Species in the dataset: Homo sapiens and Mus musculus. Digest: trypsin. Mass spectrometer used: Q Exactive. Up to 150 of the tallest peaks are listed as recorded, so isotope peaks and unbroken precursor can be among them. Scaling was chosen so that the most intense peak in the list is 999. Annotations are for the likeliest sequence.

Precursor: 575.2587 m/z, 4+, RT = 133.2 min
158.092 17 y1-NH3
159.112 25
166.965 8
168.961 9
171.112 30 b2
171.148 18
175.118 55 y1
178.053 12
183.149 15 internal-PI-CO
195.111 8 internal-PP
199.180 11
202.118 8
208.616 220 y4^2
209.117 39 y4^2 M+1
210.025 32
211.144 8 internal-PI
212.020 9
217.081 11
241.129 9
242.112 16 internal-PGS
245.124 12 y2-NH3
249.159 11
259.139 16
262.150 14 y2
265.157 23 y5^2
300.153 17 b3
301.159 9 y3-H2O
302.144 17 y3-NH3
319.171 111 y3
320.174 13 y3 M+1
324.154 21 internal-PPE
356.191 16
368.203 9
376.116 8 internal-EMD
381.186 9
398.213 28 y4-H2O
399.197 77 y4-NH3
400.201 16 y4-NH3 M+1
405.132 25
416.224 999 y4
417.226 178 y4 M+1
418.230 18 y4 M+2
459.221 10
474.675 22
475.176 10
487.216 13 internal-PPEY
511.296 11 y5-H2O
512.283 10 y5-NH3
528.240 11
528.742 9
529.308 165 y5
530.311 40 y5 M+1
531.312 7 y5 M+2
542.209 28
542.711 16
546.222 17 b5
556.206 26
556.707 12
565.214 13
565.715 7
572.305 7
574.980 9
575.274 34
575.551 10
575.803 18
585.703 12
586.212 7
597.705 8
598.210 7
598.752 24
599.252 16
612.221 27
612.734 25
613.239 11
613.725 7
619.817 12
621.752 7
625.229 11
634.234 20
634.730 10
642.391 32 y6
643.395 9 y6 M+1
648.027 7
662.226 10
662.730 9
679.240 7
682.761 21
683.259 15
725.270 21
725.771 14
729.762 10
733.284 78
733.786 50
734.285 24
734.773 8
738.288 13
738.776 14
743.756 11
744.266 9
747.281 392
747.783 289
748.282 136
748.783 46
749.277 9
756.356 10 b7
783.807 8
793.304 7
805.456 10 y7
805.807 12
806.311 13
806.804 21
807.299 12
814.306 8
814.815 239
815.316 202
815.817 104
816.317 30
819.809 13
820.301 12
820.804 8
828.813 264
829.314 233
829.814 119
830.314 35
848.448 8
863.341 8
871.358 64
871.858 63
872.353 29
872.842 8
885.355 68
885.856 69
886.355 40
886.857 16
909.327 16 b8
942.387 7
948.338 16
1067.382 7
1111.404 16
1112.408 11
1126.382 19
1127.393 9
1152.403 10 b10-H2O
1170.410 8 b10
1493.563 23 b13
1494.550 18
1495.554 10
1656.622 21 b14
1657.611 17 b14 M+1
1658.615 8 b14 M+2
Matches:
* GLEMDPIDC(+57.02)TPPEYILPGSR, carrying a calcium ion in place of two protons (+37.947 Da) at an undetermined site (90%)